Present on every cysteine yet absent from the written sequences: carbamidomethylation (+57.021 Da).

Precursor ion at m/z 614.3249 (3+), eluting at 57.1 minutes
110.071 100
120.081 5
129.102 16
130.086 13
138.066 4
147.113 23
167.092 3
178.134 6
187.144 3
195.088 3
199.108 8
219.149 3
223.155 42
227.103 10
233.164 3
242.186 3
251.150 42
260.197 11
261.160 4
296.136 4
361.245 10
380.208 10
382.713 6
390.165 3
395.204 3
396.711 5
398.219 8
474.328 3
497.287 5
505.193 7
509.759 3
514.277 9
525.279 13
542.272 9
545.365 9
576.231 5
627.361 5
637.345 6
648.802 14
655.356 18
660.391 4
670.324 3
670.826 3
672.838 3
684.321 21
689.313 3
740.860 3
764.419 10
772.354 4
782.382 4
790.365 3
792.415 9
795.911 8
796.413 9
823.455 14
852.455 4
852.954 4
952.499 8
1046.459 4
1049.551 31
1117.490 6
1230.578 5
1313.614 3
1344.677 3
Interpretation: HLFVTGHPEYDALTLK, probability 0.99
Formula: C86H129N21O24
Share of listed intensity explained: 89%
Bond coverage: 14 of 15
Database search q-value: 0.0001
Protein's organism: Dehalobacter restrictus
Stretches of unproven order: T5-G6
Fragment ions:
110.071 100 immonium H
120.081 5 immonium F
129.102 16 y1-H2O
130.086 13 y1-NH3
138.066 4 n/a
147.113 23 y1
167.092 3 int(GH-CO)
178.134 6 n/a
187.144 3 n/a
195.088 3 int(GH)
199.108 8 int(PE-CO)
219.149 3 n/a
223.155 42 a2
227.103 10 int(PE)
233.164 3 int(LF-CO)
242.186 3 y2-H2O
251.150 42 b2
260.197 11 y2
261.160 4 int(LF)
296.136 4 int(TGH)
361.245 10 y3
380.208 10 b3-H2O
382.713 6 n/a
390.165 3 int(PEY)
395.204 3 int(VTGH)
396.711 5 b7^2
398.219 8 b3
474.328 3 y4
497.287 5 b4
505.193 7 int(PEYD)
509.759 3 b9^2
514.277 9 n/a
525.279 13 y9^2
542.272 9 n/a
545.365 9 y5
576.231 5 int(PEYDA)
627.361 5 a6
637.345 6 b6-H2O
648.802 14 b11^2
655.356 18 b6
660.391 4 y6
670.324 3 n/a
670.826 3 n/a
672.838 3 y12^2
684.321 21 b12^2
689.313 3 int(PEYDAL)
740.860 3 b13^2
764.419 10 a7
772.354 4 n/a
782.382 4 b14-H2O^2
790.365 3 n/a
792.415 9 b7
795.911 8 y14^2
796.413 9 y14^2 isotope
823.455 14 y7
852.455 4 y15^2
852.954 4 y15^2 isotope
952.499 8 y8
1046.459 4 n/a
1049.551 31 y9
1117.490 6 n/a
1230.578 5 n/a
1313.614 3 n/a
1344.677 3 y12

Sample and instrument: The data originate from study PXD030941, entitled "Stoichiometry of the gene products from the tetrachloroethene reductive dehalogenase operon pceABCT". The specimen is from Dehalobacter restrictus. Proteins were digested with trypsin. Recorded with HCD fragmentation (instrument: Orbitrap Exploris 480).